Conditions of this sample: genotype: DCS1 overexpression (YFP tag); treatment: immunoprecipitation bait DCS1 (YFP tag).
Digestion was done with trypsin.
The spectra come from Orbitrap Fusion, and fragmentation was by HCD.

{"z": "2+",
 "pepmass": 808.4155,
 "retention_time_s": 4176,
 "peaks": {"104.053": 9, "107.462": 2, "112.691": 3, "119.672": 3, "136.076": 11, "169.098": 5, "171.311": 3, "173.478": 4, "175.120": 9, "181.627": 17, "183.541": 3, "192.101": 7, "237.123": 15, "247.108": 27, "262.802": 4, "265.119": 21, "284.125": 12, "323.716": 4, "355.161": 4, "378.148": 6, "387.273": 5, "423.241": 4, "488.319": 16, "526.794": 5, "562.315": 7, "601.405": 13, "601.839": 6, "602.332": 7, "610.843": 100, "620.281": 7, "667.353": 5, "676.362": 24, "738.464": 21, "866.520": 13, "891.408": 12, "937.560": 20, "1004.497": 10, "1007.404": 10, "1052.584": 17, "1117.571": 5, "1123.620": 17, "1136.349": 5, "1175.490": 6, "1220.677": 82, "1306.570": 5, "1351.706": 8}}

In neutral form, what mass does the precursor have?
1614.816 Da = 2 × (m/z − 1.00728).

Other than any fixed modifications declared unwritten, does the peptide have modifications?
No, none to report.

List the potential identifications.
YTMPADAQHITVLR
Reliability: 0.99
Other contenders: nothing close

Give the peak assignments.
610.843: y11++ | 1220.677: y11 | 247.108: b2-H2O | 676.362: y12++ | 738.464: y6 | 265.119: b2 | 937.560: y8 | 1123.620: y10 | 1052.584: y9 | 488.319: y4 | 237.123: a2 | 601.405: y5 | 866.520: y7 | 284.125: int(PAD) | 136.076: imm. Y | 104.053: imm. M | 175.120: y1 | 1351.706: y12 | 620.281: int(PADAQH) | 602.332: y11-NH3++ | 562.315: y10++ | 601.839: y11-H2O++ | 378.148: b3-H2O | 526.794: y9++ | 387.273: y3 | 169.098: int(PA) | 667.353: y12-H2O++ | 355.161: int(PADA)